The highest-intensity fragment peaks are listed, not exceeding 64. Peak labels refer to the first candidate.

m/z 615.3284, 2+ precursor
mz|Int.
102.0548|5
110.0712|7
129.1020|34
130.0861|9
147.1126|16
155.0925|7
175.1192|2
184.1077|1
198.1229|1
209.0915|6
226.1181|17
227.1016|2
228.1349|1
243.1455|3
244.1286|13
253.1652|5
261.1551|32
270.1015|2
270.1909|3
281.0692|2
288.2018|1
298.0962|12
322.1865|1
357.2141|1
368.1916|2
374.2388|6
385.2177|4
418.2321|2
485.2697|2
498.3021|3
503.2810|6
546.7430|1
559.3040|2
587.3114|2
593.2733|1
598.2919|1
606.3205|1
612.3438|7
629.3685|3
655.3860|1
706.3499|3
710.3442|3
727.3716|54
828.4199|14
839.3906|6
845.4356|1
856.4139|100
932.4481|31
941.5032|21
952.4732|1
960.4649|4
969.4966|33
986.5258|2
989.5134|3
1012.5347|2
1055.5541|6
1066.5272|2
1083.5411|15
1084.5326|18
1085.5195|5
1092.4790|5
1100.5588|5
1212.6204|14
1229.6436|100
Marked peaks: imm E 102.0548, y1-H2O 129.1020, y1-NH3 130.0861, y1 147.1126, internal LN 228.1349, y2-H2O 243.1455, y2-NH3 244.1286, b2-NH3 253.1652, y2 261.1551, b2 270.1909, y3-NH3 357.2141, b3-NH3 368.1916, y3 374.2388, b3 385.2177, y4-H2O 485.2697, b4 498.3021, y4 503.2810, parent-H2O^2 606.3205, b5 612.3438, b6-NH3 710.3442, b6 727.3716, a7 828.4199, b7-NH3 839.3906, y7 845.4356, b7 856.4139, a8 941.5032, b8-NH3 952.4732, y8 960.4649, b8 969.4966, b9 1083.5411, parent 1229.6436
Best match: IRDLNDEINK - confident, 99%
Formula: C51H88N16O19
Monoisotopic mass: 1228.6412 Da
Mass error: +0.9 ppm
Cleavages seen: 8 of 9
Residues the ladder does not order: I1-R2

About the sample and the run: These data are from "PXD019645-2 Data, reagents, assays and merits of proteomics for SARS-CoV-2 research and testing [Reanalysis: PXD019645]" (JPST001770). Digestion was done with trypsin. What were the spectra measured on? Orbitrap Fusion Lumos.